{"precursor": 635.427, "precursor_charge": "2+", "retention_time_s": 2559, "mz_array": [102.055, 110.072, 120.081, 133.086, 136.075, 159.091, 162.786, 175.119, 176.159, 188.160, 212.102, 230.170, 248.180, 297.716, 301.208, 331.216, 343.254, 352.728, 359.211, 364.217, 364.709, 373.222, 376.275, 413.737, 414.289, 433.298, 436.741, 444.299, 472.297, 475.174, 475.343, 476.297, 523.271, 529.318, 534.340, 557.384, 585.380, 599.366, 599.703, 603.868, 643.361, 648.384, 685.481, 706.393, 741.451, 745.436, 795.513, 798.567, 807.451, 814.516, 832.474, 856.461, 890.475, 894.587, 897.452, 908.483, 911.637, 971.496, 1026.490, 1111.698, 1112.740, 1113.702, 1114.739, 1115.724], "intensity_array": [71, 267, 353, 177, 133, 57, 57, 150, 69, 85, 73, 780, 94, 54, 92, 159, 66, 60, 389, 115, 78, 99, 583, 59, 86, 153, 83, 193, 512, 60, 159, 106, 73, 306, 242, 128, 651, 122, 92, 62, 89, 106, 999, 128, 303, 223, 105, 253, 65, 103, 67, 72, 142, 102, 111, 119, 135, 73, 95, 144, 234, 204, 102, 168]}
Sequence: (tmt)-EILPLVK(tmt)
Probability correct: 95%
PTMs: a TMT 6/10/11-plex tag on the N-terminus and a TMT 6/10/11-plex tag on K7
Molecular formula: C55[13C]8H110N10[15N]2O14
Cleavages seen: 5 of 6
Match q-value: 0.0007
Source protein: Serine/threonine-protein phosphatase 4 regulatory subunit 4 (Ppp4r4, Q8C0Y0)
Species: Mus musculus
Observed mass: 1268.839 Da
Residues the ladder does not order: P4-L5
What each peak is: 376.275 [y1]; 475.343 [y2]; 685.481 [y4]; 798.567 [y5]; 911.637 [y6]; 359.211 [b1]; 472.297 [b2]; 585.380 [b3]; 795.513 [b5]; 894.587 [b6]; 331.216 [a1]; 444.299 [a2]; 557.384 [a3]; 102.055 [Imm-E]; 230.170 [cleaved tag]

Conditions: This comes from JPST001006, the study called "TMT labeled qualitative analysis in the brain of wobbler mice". The biological material was derived from Mus musculus. Sample details: material: brain; tmt mix: wobbler and wild type; fraction: 5. Peptides were produced with trypsin as the protease. Instrument used: Q Exactive.